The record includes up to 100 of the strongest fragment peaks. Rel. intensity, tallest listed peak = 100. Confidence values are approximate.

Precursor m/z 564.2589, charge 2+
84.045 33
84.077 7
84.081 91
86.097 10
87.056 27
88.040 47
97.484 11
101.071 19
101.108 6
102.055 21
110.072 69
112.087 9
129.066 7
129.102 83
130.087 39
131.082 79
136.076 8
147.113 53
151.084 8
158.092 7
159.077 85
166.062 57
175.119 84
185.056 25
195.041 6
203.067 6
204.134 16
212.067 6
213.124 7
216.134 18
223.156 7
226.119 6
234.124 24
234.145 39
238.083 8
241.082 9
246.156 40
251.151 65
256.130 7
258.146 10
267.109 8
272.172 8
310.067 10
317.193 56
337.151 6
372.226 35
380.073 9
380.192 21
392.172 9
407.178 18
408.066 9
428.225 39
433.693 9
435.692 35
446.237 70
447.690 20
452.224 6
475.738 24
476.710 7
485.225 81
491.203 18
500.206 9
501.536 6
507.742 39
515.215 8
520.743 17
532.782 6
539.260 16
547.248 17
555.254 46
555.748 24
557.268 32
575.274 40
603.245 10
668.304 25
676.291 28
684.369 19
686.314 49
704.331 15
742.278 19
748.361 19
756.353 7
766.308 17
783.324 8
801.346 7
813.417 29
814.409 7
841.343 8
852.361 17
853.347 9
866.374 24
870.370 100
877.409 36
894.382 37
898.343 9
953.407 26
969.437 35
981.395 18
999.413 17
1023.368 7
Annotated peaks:
  870.370 y7
  84.081 imm. K-NH3
  159.077 b2
  129.102 y1-H2O
  485.225 y8 2+
  131.082 a2
  110.072 imm. H
  147.113 y1
  555.254 prec-H2O 2+
  130.087 y1-NH3
  234.145 y2
  894.382 b8
  435.692 y7 2+
  969.437 y8
  84.045 imm. Q-NH3
  676.291 y5
  953.407 a9
  555.748 prec-NH3 2+
  866.374 a8
  447.690 b8 2+
  101.071 imm. Q
  491.203 b9 2+
  407.178 y6 2+
  981.395 b9
  216.134 y2-H2O
  852.361 y7-H2O
  766.308 b7
  520.743 y9 2+
  603.245 b6
  258.146 b3
  853.347 y7-NH3
  136.076 imm. Y
  476.710 y8-NH3 2+
  452.224 b5
  101.108 imm. K
Putative peptide: SAVGHEYQSK with a sodium ion in place of a proton (+21.982 Da) (unlocalised)
How sure: probable
Protein match: Src substrate cortactin (Cttn, Q60598) | Position in protein: 98-107 | Protein's organism: Mus musculus | Precursor neutral mass: 1126.503 Da

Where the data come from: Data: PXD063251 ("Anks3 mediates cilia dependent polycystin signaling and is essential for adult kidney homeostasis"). Biological source: Mus musculus. Peptides were generated by digestion with trypsin. MS instrument: Q Exactive Plus.